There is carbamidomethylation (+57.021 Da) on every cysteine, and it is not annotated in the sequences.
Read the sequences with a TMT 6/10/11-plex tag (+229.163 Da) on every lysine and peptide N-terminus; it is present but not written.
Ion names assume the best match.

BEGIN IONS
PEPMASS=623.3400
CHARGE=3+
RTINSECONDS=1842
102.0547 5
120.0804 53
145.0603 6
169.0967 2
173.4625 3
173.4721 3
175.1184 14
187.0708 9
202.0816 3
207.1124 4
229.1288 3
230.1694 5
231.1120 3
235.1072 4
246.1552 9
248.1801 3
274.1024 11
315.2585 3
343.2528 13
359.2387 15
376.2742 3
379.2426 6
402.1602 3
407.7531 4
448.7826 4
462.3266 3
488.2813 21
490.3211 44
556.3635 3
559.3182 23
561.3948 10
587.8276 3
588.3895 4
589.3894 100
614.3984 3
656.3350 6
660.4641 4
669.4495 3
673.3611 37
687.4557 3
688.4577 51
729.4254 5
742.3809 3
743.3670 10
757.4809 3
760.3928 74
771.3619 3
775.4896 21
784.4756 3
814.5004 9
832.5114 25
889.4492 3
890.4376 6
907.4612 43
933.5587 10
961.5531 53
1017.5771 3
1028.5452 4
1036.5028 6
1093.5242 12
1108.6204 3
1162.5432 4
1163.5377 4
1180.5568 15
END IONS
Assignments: 175.12 is y1 +R, 246.16 is y2 +A, 359.24 is y3 +I, 488.28 is y4 +E, 559.32 is y5 +A, 673.36 is y6 +N, 760.39 is y7 +S, 907.46 is y8 +F, 1036.50 is y9 +E, 1093.52 is y10 +G, 1180.56 is y11 +S, 343.25 is b1 +L, 490.32 is b2 +F, 589.39 is b3 +V, 688.46 is b4 +V, 775.49 is b5 +S, 832.51 is b6 +G, 961.55 is b7 +E, 1108.62 is b8 +F, 229.13 is y2-NH3, 656.34 is y6-NH3, 742.38 is y7-H2O, 743.37 is y7-NH3, 889.45 is y8-H2O, 890.44 is y8-NH3, 1162.54 is y11-H2O, 1163.54 is y11-NH3, 757.48 is b5-H2O, 814.50 is b6-H2O, 315.26 is a1, 462.33 is a2, 561.39 is a3, 660.46 is a4, 933.56 is a7, 145.06 is int(SG), 187.07 is int(GE), 202.08 is int(SN), 207.11 is int(FS-CO), 235.11 is int(FS), 274.10 is int(SGE), 402.16 is int(SNAE), 102.05 is Imm-E, 120.08 is Imm-F, 230.17 is whole tag
Plausible peptides: {"LFVVSGEFSNAEIAR": "almost certain, 99%"}
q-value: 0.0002
Protein's organism: Chaetomium thermophilum
Precursor neutral mass: 1866.998 Da
Likely co-fragmented peptide: IVGGLDEDLDLQVVR/3 at m/z 624.02, with 556.36 is b4, 614.40 is y5, 669.45 is b5, 729.43 is y6, 784.48 is b6, 1028.55 is b8

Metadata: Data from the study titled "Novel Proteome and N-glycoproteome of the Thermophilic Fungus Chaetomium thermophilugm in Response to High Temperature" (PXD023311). In terms of species, the sample is from Thermochaetoides thermophila. Sample details: strain: CGMCC 3.17990; material: mycelium; medium: CCM medium; time: 3 days growth; temperature: 30, 50 and 55 °C mixed in one TMT set; fraction: 10. The protease here was trypsin. Run on Q Exactive Plus, fragmented with HCD.